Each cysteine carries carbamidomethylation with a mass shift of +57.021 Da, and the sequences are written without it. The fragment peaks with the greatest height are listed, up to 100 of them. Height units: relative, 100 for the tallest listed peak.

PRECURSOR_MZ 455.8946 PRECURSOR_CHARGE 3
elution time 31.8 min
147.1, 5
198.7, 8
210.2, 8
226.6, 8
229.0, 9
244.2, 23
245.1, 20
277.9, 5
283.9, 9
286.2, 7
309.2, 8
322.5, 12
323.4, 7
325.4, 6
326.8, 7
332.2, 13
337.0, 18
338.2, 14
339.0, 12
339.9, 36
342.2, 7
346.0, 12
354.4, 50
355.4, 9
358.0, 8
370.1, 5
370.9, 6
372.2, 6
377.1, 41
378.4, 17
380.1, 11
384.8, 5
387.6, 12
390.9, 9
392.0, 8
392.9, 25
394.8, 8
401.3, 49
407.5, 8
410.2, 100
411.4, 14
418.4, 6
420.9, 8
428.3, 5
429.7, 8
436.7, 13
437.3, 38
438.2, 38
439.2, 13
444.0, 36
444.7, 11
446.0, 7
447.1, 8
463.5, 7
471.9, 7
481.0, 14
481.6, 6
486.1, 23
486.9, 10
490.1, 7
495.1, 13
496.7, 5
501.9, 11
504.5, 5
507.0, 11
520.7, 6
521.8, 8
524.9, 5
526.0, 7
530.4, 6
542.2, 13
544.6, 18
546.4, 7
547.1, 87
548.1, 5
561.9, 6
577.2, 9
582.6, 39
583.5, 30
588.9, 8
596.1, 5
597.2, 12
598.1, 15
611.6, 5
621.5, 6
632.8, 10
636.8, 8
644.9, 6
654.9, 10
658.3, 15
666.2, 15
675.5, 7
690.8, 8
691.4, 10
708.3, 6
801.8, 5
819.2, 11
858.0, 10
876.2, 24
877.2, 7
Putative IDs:
1) DGAHYFQGIVMK, probability 99%
Modifications: none
Monoisotopic mass: 1364.6547 Da
Explained intensity: 30%
Cleavages seen: 8 of 11
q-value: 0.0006
Neutral mass: 1364.662 Da
Assignments: 147.1 y1+, 244.2 b3+, 346.0 b6++, 377.1 y3+, 401.3 b7-H2O++, 410.2 b7++, 490.1 y4+, 495.1 b9++, 544.6 b10++, 547.1 y5+, 548.1 y5+ M+1, 561.9 y9++, 597.2 y10++, 819.2 b7+, 876.2 b8+, 877.2 b8+ M+1

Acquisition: Material from Trichococcus patagoniensis was analysed. Conditions of this sample: strain: DSM 18806T; material: cells; treatment: growth at 0 °C; extract: French press lysate, in-gel tryptic digest; fraction: gel slice c. Proteins were digested with trypsin. Spectra from LTQ Orbitrap, fragmentation method CID. Fragments were measured at unit resolution, so match them within 0.5 m/z.